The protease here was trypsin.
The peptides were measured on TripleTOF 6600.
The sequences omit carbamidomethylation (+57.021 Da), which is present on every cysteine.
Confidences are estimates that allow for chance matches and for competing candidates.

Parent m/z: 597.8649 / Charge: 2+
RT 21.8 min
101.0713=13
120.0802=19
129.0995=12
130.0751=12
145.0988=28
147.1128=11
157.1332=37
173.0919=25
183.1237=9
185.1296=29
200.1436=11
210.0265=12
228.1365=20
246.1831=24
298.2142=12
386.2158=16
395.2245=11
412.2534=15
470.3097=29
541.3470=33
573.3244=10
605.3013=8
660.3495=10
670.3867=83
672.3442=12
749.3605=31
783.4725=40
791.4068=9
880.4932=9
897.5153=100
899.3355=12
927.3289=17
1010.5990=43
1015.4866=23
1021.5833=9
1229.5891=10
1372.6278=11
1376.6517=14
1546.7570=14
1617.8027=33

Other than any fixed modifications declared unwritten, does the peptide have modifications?
No, none to report.

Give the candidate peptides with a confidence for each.
AILNLEAPVVR - firm

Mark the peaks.
157.13 is a2, 185.13 is b2, 228.14 is internal-LN, 298.21 is b3, 395.22 is b4-17, 412.25 is b4, 470.31 is y4, 541.35 is y5, 670.39 is y6, 783.47 is y7, 880.49 is y8-17, 897.52 is y8, 1010.60 is y9